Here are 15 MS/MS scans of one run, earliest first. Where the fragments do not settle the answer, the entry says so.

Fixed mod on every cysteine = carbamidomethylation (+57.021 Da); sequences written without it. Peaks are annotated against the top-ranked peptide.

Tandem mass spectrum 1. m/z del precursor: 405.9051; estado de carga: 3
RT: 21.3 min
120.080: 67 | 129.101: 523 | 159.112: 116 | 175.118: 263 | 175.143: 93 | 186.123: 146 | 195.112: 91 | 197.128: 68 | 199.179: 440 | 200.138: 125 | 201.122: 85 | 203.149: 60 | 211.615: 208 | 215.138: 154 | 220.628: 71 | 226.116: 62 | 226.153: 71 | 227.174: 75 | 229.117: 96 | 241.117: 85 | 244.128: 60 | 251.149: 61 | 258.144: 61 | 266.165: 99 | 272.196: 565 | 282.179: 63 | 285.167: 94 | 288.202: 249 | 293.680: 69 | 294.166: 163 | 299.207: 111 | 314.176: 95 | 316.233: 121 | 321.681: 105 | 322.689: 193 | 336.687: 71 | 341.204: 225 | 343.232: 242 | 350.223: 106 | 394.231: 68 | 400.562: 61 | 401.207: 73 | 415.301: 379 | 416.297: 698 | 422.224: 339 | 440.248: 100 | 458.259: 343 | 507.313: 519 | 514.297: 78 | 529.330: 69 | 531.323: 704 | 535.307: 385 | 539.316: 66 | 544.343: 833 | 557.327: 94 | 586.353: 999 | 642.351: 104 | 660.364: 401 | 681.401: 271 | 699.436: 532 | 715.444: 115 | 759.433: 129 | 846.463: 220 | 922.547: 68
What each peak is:
y1-NH3: 186.123
y1: 203.149
b3²⁺: 211.615
b2: 294.166
y2-NH3: 299.207
y2: 316.233
b5²⁺: 336.687
y5²⁺: 341.204
a3: 394.231
b6²⁺: 401.207
y3: 415.301
b3: 422.224
a4: 507.313
b4: 535.307
y4: 544.343
y5: 681.401
y7: 922.547
Leading candidate: RHQLHEVIR(me2) - probable, 90%

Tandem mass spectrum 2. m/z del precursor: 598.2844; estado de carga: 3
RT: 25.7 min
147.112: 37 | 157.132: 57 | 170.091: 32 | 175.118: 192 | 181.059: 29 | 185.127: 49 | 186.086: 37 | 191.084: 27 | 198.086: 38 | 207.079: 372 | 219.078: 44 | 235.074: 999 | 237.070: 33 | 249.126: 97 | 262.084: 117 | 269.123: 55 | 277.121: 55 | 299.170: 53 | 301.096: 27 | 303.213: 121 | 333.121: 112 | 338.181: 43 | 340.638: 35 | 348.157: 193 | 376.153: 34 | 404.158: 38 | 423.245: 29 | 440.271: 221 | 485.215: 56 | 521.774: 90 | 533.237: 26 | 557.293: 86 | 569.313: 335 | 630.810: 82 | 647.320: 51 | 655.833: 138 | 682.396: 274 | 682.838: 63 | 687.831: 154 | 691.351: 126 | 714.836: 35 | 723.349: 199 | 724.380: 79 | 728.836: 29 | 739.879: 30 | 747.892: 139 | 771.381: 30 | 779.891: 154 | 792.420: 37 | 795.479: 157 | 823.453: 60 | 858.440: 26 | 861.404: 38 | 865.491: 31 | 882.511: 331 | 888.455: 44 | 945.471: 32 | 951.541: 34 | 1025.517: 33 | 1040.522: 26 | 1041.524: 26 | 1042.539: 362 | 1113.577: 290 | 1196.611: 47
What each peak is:
int(LA-CO): 157.132
y1: 175.118
int(LA): 185.127
int(AN): 186.086
int(M(ox)A-CO): 191.084
a2: 207.079
int(M(ox)A): 219.078
b2: 235.074
int(M(diox)L-CO): 249.126
int(NM(ox)): 262.084
int(M(diox)L): 277.121
int(LAN): 299.170
y2: 303.213
int(ANM(ox)): 333.121
b3: 348.157
int(ANM(ox)A): 404.158
y3-NH3: 423.245
y3: 440.271
y8²⁺: 521.774
b5: 533.237
y9²⁺: 557.293
y4: 569.313
y10²⁺: 630.810
y11-CH4SO²⁺: 655.833
y5: 682.396
y11²⁺: 687.831
y12-CH4SO²⁺: 691.351
y12-NH3²⁺: 714.836
y12²⁺: 723.349
y13-CH4SO²⁺: 747.892
y13-NH3²⁺: 771.381
y13²⁺: 779.891
y6: 795.479
y14²⁺: 861.404
y7-NH3: 865.491
y7: 882.511
y8-NH3: 1025.517
y8: 1042.539
y9: 1113.577
y10-CH4SO: 1196.611
Leading candidate: AM(diox)LANM(ox)ACSLIEHKR - probable, 90%

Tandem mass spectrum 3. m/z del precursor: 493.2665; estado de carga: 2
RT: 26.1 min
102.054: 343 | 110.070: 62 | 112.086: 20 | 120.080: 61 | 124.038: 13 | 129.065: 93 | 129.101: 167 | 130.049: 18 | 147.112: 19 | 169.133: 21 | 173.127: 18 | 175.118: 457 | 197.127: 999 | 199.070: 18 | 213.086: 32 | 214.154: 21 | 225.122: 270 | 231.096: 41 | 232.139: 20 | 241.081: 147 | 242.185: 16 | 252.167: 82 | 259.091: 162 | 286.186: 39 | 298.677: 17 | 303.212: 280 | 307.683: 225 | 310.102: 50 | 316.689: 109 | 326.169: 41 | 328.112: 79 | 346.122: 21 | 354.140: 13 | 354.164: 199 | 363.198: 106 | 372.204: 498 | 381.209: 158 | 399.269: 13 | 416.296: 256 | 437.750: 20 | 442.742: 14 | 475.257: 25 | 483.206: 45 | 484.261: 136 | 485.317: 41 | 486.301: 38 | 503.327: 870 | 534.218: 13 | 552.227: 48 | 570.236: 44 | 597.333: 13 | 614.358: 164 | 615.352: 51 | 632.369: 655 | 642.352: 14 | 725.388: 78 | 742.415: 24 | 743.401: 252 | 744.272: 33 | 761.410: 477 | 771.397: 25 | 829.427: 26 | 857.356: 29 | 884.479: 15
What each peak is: -
Leading candidate: none found

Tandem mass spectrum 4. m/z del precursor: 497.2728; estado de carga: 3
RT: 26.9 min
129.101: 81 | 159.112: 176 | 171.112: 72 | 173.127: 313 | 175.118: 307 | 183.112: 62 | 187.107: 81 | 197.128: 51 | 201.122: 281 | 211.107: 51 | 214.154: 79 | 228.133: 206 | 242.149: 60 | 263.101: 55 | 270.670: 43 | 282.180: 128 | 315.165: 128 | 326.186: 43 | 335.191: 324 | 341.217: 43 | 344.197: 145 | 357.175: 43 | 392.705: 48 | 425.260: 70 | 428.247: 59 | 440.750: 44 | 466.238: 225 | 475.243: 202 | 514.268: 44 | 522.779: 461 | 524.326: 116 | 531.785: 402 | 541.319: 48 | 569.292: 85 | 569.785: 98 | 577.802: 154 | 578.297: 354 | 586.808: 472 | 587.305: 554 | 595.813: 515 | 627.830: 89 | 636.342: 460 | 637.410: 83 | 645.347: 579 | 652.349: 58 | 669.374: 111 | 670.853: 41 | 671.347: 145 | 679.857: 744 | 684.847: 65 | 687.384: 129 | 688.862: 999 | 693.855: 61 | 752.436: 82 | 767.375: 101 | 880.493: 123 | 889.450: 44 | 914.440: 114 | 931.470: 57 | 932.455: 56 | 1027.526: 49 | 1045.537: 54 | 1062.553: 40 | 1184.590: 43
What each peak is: -
Leading candidate: not identified

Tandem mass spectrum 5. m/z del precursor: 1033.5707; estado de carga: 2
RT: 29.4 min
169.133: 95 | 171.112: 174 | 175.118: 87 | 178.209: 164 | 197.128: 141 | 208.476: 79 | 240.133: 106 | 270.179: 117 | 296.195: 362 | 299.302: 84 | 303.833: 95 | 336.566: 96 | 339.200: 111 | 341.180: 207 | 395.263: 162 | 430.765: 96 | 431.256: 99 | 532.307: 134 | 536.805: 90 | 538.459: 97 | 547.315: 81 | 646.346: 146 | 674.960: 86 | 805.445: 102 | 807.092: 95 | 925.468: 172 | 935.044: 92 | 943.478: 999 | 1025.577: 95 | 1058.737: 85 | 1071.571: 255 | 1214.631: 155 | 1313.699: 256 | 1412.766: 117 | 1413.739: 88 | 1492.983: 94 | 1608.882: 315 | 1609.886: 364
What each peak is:
int(PV-CO): 169.133
b2: 171.112
int(PV): 197.128
b3: 270.179
int(PVV): 296.195
b4-H2O: 339.200
int(PVVV): 395.263
y5: 431.256
y6: 532.307
y7: 646.346
y10-H2O: 925.468
y10: 943.478
y11: 1071.571
y12: 1214.631
y13: 1313.699
y14: 1412.766
y16: 1608.882
y16 iso1: 1609.886
Leading candidate: VAVSTPVVVE(me)KPAENTGGGIK - probable, 90%

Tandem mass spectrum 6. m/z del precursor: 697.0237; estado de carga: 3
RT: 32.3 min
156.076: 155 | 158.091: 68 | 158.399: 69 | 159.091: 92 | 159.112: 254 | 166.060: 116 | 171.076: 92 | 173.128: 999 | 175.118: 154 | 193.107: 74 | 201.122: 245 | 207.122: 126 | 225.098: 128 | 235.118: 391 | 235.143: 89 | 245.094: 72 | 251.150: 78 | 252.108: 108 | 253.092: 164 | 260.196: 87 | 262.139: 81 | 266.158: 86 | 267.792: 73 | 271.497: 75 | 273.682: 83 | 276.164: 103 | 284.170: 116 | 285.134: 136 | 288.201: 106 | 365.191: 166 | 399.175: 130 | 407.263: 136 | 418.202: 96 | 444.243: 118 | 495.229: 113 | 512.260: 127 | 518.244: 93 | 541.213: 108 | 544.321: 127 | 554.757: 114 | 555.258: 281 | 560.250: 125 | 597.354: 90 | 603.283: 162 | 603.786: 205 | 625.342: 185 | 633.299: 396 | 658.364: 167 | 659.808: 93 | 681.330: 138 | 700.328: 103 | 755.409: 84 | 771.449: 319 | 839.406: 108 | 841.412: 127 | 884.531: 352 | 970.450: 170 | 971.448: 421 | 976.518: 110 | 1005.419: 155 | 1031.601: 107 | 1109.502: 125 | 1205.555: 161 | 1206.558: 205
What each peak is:
a2: 173.128
b2: 201.122
y2: 260.196
int(LNH): 365.191
int(NHF): 399.175
y3: 407.263
b4: 444.243
int(LNHF): 512.260
y4: 544.321
y5: 658.364
b12²⁺: 659.808
y6: 771.449
y7: 884.531
b9: 971.448
y8: 1031.601
Leading candidate: TVKN(deam)HDSSTSFLLNHFLK - probable, 95%

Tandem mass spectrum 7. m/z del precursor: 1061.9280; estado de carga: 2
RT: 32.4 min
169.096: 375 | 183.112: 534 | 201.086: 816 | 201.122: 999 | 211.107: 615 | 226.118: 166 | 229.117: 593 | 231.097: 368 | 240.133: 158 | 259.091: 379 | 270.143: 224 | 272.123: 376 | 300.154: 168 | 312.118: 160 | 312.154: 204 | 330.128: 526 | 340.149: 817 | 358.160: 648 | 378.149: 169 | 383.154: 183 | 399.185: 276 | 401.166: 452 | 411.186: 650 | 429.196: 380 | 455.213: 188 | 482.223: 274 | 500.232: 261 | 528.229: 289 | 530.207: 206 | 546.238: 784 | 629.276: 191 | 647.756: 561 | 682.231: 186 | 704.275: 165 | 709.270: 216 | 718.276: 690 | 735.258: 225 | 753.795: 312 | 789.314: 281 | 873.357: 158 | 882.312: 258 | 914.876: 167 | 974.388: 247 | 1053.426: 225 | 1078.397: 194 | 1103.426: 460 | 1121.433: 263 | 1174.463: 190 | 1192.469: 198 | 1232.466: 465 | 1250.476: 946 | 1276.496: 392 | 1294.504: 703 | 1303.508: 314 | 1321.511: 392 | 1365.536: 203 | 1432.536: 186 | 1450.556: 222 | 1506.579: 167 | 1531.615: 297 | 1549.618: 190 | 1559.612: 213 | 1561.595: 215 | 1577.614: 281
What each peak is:
int(AP): 169.096
int(EA): 201.086
a2: 201.122
b2-H2O: 211.107
b2: 229.117
int(TE): 231.097
int(APA): 240.133
y2-H2O: 259.091
int(PAT): 270.143
int(EAA): 272.123
int(VEA): 300.154
int(AEE-H2O): 312.118
int(AEE): 330.128
b3-H2O: 340.149
b3: 358.160
y3: 378.149
int(PATE): 399.185
int(EAAE): 401.166
b4-H2O: 411.186
b4: 429.196
b5-H2O: 482.223
b5: 500.232
y5-H2O: 528.229
y5: 546.238
b6: 629.276
parent-NH3²⁺: 1053.426
y13-H2O: 1276.496
y13: 1294.504
y14: 1365.536
b15: 1506.579
a16: 1549.618
b16-H2O: 1559.612
b16: 1577.614
Leading candidate: EVEAAEEAPAAEAEAAPATEE with a calcium ion in place of two protons (+37.947 Da); the site is not settled - probable, 90%

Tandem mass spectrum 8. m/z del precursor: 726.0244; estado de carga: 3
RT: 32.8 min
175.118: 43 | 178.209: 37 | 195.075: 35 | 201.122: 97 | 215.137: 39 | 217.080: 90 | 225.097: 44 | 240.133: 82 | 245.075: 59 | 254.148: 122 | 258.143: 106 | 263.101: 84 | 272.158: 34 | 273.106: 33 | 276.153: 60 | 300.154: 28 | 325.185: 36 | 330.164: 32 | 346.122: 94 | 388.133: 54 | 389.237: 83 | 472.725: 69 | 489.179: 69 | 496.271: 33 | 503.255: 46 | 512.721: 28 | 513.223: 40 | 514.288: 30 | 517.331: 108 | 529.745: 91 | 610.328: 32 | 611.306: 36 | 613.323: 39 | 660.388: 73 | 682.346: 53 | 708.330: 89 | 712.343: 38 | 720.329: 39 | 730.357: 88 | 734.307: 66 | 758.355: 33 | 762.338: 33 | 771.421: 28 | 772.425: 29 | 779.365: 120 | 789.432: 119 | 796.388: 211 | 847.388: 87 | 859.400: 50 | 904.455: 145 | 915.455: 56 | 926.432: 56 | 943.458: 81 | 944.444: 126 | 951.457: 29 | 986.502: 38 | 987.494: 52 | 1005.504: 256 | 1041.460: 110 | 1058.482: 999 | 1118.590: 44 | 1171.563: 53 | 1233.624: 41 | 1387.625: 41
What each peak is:
b2-NH3: 195.075
int(IT): 215.137
int(TD): 217.080
int(ED): 245.075
int(E(me)K-H2O): 254.148
y2-H2O: 258.143
int(FD): 263.101
int(E(me)K): 272.158
int(EE(me)): 273.106
y2: 276.153
b3: 325.185
int(DIT): 330.164
int(TDE): 346.122
int(DEE(me)): 388.133
y3: 389.237
int(TDEE(me)): 489.179
y8²⁺: 503.255
y4: 517.331
b9²⁺: 529.745
b5: 610.328
y5: 660.388
int(PLREDA): 682.346
b6-NH3: 708.330
y6-H2O: 771.421
b7-NH3: 779.365
y6: 789.432
b7: 796.388
y7: 904.455
b8-NH3: 926.432
b8: 943.458
y8-H2O: 987.494
y8: 1005.504
b9-NH3: 1041.460
b9: 1058.482
y9: 1118.590
b10: 1171.563
y10: 1233.624
Leading candidate: NPLREDAFDITDEE(me)KIEK - likely, 80%; NPLREDAFDITDE(me)EKIEK - unlikely, 5%
Too few site-determining ions to place the modification firmly.

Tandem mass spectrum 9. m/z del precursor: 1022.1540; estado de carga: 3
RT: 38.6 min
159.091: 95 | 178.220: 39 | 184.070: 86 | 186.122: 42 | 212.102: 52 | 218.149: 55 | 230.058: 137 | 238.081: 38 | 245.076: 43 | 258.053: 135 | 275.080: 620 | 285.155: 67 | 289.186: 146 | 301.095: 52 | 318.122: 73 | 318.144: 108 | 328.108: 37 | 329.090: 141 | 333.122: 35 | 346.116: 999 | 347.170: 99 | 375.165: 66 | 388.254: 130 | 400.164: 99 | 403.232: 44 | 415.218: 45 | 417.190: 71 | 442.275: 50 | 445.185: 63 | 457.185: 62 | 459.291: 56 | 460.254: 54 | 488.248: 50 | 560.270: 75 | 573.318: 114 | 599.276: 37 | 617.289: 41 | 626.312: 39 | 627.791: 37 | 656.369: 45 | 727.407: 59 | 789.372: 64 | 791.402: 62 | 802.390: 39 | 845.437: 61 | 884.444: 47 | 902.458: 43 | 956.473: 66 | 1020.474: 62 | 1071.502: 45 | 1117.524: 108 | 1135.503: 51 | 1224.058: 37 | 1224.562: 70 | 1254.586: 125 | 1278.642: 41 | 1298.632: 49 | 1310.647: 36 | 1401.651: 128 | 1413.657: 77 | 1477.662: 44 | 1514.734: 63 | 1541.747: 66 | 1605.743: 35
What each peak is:
int(GPG): 212.102
y2: 218.149
b2-NH3: 258.053
b2: 275.080
int(NAV): 285.155
y3: 289.186
a3: 318.122
int(PGY): 318.144
b3-H2O: 328.108
b3-NH3: 329.090
int(AM(ox)N): 333.122
b3: 346.116
int(GPGY): 375.165
y4: 388.254
int(IETA): 415.218
a4: 417.190
b4: 445.185
y5: 459.291
int(PGYIE): 560.270
y7-CH4SO: 656.369
y8-CH4SO: 727.407
y8: 791.402
b18-H2O²⁺: 956.473
y10: 1020.474
b20-NH3²⁺: 1071.502
y11: 1135.503
y25-CH4SO²⁺: 1278.642
y13-CH4SO: 1298.632
y25²⁺: 1310.647
y14-CH4SO: 1413.657
y14: 1477.662
y15-CH4SO: 1541.747
y15: 1605.743
Leading candidate: CNAVGPGYIETALLKDNLN(deam)NDAM(ox)NAVAAK - probable, 85%

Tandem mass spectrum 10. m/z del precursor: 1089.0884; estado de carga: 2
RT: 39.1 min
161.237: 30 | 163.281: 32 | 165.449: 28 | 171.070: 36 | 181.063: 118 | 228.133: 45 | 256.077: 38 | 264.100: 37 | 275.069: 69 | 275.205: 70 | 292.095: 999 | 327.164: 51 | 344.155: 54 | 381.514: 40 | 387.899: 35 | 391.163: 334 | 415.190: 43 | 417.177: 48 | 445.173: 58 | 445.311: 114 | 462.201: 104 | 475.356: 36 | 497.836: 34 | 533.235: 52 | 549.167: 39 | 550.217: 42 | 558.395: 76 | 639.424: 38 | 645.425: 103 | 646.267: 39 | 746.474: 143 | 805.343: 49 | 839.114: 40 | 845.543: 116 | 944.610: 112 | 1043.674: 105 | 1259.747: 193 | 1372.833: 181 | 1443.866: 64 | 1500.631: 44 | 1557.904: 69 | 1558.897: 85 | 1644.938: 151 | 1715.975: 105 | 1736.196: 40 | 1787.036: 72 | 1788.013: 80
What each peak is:
int(QV): 228.133
a2: 264.100
b2-NH3: 275.069
y2: 275.205
b2: 292.095
int(AASN): 344.155
b3: 391.163
b4-NH3: 445.173
y4: 445.311
b4: 462.201
b5: 533.235
y5: 558.395
y6: 645.425
y7: 746.474
b8: 805.343
y8: 845.543
y9: 944.610
y10: 1043.674
y12: 1259.747
y13: 1372.833
y14: 1443.866
y15: 1557.904
y15 iso1: 1558.897
y16: 1644.938
y17: 1715.975
y18: 1787.036
Leading candidate: M(diox)QVAASNALSEVVVTSLGIKK - probable, 85%

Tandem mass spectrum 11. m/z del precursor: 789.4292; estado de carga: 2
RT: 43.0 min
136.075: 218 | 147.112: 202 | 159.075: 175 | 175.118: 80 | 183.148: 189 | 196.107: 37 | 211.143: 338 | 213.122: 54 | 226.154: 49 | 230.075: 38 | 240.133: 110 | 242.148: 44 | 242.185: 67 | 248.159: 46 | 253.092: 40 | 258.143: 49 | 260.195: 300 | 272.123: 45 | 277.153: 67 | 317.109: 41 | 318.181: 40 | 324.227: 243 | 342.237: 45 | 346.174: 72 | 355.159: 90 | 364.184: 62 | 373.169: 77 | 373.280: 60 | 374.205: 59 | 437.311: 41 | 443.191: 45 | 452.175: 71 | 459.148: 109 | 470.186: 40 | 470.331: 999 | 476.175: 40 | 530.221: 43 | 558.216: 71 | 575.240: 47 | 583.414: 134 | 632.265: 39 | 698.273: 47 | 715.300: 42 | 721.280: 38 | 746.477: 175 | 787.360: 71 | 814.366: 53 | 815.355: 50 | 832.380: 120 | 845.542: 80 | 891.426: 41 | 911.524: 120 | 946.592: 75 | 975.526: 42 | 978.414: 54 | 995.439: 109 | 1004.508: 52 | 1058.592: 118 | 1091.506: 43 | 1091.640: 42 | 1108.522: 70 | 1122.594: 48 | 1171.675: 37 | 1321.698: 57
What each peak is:
imm Y: 136.075
y1: 147.112
b2: 159.075
int(LP-CO): 183.148
int(LP): 211.143
b3-H2O: 240.133
y2-H2O: 242.185
b3: 258.143
y2: 260.195
int(YL): 277.153
int(LPL): 324.227
int(YTV-H2O): 346.174
b4: 355.159
int(YTV): 364.184
y3: 373.280
int(YLP): 374.205
int(LPLL): 437.311
b5-NH3: 452.175
y4: 470.331
int(D(-h2o)NYT): 476.175
y5: 583.414
b6: 632.265
b7-H2O: 715.300
y6: 746.477
b8-H2O: 814.366
b8-NH3: 815.355
b8: 832.380
y7: 845.542
y8: 946.592
b9-NH3: 978.414
b9: 995.439
b10-NH3: 1091.506
y9-H2O: 1091.640
b10: 1108.522
Leading candidate: TGVD(-h2o)NYTVYLPLLK - unlikely, 35%; TGVDNYT(-h2o)VYLPLLK - unlikely, 15%
Too few site-determining ions to place the modification firmly.

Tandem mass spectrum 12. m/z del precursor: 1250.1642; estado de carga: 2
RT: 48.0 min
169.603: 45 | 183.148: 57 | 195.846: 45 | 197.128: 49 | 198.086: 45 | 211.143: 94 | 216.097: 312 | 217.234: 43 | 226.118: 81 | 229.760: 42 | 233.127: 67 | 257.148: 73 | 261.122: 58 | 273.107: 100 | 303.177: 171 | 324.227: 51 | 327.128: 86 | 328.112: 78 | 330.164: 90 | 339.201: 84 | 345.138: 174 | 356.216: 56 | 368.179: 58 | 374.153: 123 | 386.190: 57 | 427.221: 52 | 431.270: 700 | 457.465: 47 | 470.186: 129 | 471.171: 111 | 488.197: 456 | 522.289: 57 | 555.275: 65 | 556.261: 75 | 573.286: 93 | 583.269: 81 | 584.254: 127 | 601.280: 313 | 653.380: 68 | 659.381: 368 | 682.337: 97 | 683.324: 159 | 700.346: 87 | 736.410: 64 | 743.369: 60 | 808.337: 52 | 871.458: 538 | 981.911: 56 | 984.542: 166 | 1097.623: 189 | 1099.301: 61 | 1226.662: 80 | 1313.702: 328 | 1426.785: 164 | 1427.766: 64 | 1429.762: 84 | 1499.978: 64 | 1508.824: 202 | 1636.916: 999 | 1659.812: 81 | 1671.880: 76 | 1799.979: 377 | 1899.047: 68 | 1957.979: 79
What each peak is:
int(PL-CO): 183.148
b2-H2O: 198.086
int(PL): 211.143
b2: 216.097
int(YP-CO): 233.127
int(E(me)L): 257.148
int(YP): 261.122
int(EE(me)): 273.107
int(PLL): 324.227
b3-H2O: 327.128
b3-NH3: 328.112
int(LSE): 330.164
b3: 345.138
int(E(me)LV): 356.216
int(EE(me)L-H2O): 368.179
int(TEE(me)): 374.153
int(EE(me)L): 386.190
y3: 431.270
b4-H2O: 470.186
b4-NH3: 471.171
b4: 488.197
a5: 573.286
b5-H2O: 583.269
b5-NH3: 584.254
b5: 601.280
int(PLLSEI): 653.380
y5: 659.381
b6-H2O: 682.337
b6-NH3: 683.324
b6: 700.346
y7: 871.458
y8: 984.542
y9: 1097.623
y10: 1226.662
y11: 1313.702
y12: 1426.785
y14: 1636.916
y15: 1799.979
y16: 1899.047
Leading candidate: NTEE(me)LVYPLLSEIIPDLDQRK - probable, 90%

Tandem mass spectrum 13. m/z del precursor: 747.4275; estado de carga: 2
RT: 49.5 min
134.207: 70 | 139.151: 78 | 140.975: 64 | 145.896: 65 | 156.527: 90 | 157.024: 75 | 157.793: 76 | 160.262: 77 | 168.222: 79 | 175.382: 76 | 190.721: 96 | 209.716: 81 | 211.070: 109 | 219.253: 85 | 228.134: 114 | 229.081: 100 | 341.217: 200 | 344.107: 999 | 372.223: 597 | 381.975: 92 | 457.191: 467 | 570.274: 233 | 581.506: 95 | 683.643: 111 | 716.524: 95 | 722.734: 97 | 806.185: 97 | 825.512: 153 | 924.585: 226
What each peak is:
b2-H2O: 211.070
int(VGA): 228.134
b2: 229.081
int(IVGA): 341.217
b3: 344.107
y4: 372.223
b4: 457.191
b5: 570.274
y9: 825.512
y10: 924.585
Leading candidate: (ac)-DADLIVGAVLIPGAK - possible, 40%

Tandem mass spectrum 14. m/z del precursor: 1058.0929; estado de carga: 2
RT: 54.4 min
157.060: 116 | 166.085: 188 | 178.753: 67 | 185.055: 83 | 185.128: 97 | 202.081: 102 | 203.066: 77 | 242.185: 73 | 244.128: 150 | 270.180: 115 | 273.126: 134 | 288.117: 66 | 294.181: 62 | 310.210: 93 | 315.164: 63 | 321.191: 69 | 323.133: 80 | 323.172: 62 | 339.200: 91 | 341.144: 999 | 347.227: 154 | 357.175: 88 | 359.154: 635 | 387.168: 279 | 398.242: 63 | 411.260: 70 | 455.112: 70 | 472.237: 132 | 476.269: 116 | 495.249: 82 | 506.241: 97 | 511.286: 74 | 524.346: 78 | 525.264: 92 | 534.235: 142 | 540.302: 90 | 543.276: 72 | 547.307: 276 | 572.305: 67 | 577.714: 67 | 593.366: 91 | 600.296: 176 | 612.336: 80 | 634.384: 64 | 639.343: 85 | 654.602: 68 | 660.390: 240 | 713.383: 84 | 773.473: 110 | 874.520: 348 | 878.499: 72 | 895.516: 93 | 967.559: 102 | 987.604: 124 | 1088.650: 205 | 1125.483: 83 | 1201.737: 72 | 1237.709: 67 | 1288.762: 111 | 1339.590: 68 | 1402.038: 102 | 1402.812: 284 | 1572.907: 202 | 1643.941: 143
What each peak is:
b2-H2O: 185.055
int(LA): 185.128
int(NS): 202.081
b2: 203.066
y2-H2O: 242.185
int(SK(fo)): 244.128
int(K(fo)L): 270.180
int(AES): 288.117
int(INS): 315.164
b3-H2O: 341.144
y3: 347.227
b3: 359.154
b4: 472.237
y4: 476.269
b5-H2O: 525.264
b5: 543.276
y5: 547.307
a6: 572.305
b6: 600.296
b12-H2O²⁺: 612.336
y6: 660.390
b7: 713.383
y7: 773.473
y8: 874.520
y9: 987.604
y10: 1088.650
y11: 1201.737
y12: 1288.762
y13: 1402.812
y15: 1572.907
y16: 1643.941
Leading candidate: DSK(fo)LAGINSLTITLLAESLK - probable, 90%

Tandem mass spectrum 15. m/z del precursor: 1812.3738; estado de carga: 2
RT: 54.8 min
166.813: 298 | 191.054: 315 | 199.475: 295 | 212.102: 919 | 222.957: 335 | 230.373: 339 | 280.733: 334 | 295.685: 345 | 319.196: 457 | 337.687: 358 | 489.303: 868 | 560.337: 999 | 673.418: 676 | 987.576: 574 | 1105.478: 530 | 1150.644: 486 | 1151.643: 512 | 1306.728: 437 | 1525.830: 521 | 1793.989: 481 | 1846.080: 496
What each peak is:
int(NP): 212.102
y3: 319.196
y5: 489.303
y6: 560.337
y7: 673.418
y10: 987.576
y11: 1150.644
y11 iso1: 1151.643
y13: 1306.728
Leading candidate: DQTGNPNPATYGGNDITDPAVFAGVYSNLIAGLTAK via the M+1 peak - possible, 50%

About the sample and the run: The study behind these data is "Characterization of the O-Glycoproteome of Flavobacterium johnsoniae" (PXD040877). Species of origin: Flavobacterium johnsoniae UW101. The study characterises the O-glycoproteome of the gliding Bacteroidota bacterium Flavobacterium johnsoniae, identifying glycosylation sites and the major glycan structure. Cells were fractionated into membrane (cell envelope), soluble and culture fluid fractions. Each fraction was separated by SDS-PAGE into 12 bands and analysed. The sample: strain: UW101; material: soluble fraction; extract: SDS-PAGE gel bands, trypsin digest. The protein sample was treated with trypsin for digestion. The peptides were measured on Orbitrap Fusion Lumos.